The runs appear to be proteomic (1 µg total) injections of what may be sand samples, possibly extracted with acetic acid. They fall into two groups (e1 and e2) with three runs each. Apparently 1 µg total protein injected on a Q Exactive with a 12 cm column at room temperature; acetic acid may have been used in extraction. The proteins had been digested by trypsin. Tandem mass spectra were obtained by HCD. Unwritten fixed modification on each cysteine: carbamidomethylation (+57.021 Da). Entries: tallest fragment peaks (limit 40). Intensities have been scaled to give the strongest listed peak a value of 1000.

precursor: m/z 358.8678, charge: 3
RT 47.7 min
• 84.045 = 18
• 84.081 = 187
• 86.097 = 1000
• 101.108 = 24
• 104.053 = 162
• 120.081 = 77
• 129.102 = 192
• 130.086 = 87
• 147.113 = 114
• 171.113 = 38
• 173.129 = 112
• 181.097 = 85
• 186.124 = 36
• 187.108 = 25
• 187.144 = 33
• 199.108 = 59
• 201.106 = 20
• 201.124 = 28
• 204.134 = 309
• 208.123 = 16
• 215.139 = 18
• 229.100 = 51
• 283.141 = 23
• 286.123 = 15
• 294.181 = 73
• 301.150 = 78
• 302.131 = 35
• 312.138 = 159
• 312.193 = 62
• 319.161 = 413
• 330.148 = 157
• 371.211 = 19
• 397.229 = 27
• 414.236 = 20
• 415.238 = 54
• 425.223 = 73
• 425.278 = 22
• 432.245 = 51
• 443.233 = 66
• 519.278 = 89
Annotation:
- 147.113: y(1) +K
- 204.134: y(2) +G
- 319.161: y(3) +N[+0.9840]
- 432.245: y(4) +I
- 519.278: y(5) +S
- 229.100: b(2) +MP
- 330.148: b(3) +T
- 443.233: b(4) +I
- 129.102: y(1)-H2O
- 130.086: y(1)-NH3
- 186.124: y(2)-H2O
- 187.108: y(2)-NH3
- 301.150: y(3)-H2O
- 302.131: y(3)-NH3
- 414.236: y(4)-H2O
- 415.238: y(8)-NH3^2
- 312.138: b(3)-H2O
- 425.223: b(4)-H2O
- 201.106: a(2)
- 171.113: internal PT-CO
- 173.129: internal LS-CO
- 181.097: internal PT-H2O
- 187.144: internal TI-CO
- 199.108: internal PT
- 201.124: internal LS
- 215.139: internal TI
- 294.181: internal PTI-H2O
- 312.193: internal PTI
- 425.278: internal PTIL
- 84.081: imm K-NH3
- 86.097: imm L/I
- 101.108: imm K
- 104.053: imm M
Interpretation: MPTILSIN[+0.9840]GK
Confidence in the match: 99%
Error: +2.3 ppm
Bond coverage: 8 of 9
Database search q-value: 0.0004
Neutral mass: 1073.582 Da